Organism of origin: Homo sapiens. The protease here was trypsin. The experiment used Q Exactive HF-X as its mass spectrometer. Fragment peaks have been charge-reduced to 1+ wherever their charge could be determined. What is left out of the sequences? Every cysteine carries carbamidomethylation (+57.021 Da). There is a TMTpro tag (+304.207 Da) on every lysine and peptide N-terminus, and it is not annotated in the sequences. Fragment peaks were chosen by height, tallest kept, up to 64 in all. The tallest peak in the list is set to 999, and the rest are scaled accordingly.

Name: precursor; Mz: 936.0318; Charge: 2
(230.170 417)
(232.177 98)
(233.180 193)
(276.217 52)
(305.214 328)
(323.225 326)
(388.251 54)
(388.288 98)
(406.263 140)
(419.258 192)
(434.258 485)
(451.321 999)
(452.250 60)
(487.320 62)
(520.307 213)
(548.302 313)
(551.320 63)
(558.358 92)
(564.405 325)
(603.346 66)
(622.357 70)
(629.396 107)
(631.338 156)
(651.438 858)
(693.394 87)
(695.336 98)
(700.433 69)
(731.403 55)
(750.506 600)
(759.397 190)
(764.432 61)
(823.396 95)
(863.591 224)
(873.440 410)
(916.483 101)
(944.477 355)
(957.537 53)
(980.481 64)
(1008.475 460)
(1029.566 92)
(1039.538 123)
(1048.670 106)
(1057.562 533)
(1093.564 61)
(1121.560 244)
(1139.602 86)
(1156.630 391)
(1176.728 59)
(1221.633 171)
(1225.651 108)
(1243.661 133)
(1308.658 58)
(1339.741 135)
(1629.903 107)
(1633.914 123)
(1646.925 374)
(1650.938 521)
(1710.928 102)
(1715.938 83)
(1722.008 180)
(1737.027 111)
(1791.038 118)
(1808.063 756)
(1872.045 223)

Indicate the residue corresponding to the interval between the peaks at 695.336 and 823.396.
They sit 128.060 apart, and that matches glutamine (Q) (residue mass 128.059).

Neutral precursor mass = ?
By the relation M = (m/z − 1.00728) × 2, M is 1870.049 Da.

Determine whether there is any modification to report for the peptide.
Yes, it has oxidation on M3.

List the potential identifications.
ENM(ox)QNAIVSIK
Chance of being right: 0.99

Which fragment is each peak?
y1 = 451.321, y2 = 564.405, y3 = 651.438, y4 = 750.506, y5 = 863.591, y7 = 1048.670, y8 = 1176.728, b1 = 434.258, b2 = 548.302, b3 = 695.336, b4 = 823.396, b6 = 1008.475, b7 = 1121.560, b3-CH4SO = 631.338, b4-CH4SO = 759.397, b5-CH4SO = 873.440, b6-CH4SO = 944.477, b7-CH4SO = 1057.562, b8-CH4SO = 1156.630, b9-CH4SO = 1243.661, a1 = 406.263, a2 = 520.307, a6 = 980.481, a7 = 1093.564, tag ion = 305.214

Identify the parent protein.
Inactive phospholipase C-like protein 1 (PLCL1, Q15111), residues 902 to 912.

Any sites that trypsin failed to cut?
None were missed.

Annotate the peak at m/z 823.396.
The ion at m/z 823.396 is b4, corresponding to the first 4 residues (ENMQ), charge 1+.

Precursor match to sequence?
Referenced to the computed m/z of 936.0312, the error is +0.6 ppm.